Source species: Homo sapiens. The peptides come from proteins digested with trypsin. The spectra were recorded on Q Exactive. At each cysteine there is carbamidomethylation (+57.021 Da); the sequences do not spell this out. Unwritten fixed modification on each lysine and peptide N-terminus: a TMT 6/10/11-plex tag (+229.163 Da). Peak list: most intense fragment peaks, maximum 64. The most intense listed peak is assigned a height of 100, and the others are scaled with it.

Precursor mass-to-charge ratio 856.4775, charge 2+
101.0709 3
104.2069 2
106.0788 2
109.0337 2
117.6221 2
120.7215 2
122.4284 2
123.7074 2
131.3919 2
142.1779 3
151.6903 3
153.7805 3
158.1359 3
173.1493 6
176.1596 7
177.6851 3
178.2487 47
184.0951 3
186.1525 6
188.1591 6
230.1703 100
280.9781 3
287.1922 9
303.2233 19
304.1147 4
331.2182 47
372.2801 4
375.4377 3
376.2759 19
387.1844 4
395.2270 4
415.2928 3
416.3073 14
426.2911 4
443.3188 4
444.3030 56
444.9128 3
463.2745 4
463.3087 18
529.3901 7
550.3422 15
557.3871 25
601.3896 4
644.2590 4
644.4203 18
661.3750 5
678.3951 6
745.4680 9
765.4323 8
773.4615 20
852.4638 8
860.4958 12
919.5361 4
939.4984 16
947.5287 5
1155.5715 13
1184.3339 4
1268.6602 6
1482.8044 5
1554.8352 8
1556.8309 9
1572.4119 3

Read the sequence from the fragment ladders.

The precursor ion at m/z 856.4775 carries charge 2+, so its neutral mass is 1710.940 Da.

y series from the C-terminal end, starting value H2O + H+ (19.018):
y1 376.2759: +357.2581 = K(+229.16)
y2 463.3087: +87.0328 = S
y3 550.3422: +87.0335 = S
y4 678.3951: +128.0529 = Q
y5 765.4323: +87.0372 = S
y6 852.4638: +87.0315 = S
y7 939.4984: +87.0346 = S
y9 1155.5715: +216.0731 = possibly D + T, or E + S
y10 1268.6602: +113.0887 = L/I
Last y ion to MH+: 443.29 = possibly L/I + T, after taking off the terminal +229.16

The b series goes from the N-terminus, and its starting value is a proton (1.007):
b1 331.2182: +330.2109 = T with the terminal +229.16
b2 444.3030: +113.0848 = L/I
b3 557.3871: +113.0841 = L/I
b4 644.4203: +87.0332 = S
b5 773.4615: +129.0412 = E
b6 860.4958: +87.0343 = S
b7 947.5287: +87.0329 = S

Match = TLLSESSSQSSK, mass (calc.) = 1710.941 Da. Caveat: nothing in these steps tells L from I.

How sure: very high
Peak assignments: 376.2759 = y_1 +K; 463.3087 = y_2 +S; 550.3422 = y_3 +S; 678.3951 = y_4 +Q; 765.4323 = y_5 +S; 852.4638 = y_6 +S; 939.4984 = y_7 +S; 1155.5715 = y_9 +SE; 1268.6602 = y_10 +L; 331.2182 = b_1 +T; 444.3030 = b_2 +L; 557.3871 = b_3 +L; 644.4203 = b_4 +S; 773.4615 = b_5 +E; 860.4958 = b_6 +S; 947.5287 = b_7 +S; 661.3750 = y_4-NH3; 426.2911 = b_2-H2O; 303.2233 = a_1; 416.3073 = a_2; 529.3901 = a_3; 745.4680 = a_5; 919.5361 = a_7; 304.1147 = int(SES); 101.0709 = imm Q; 230.1703 = tag ion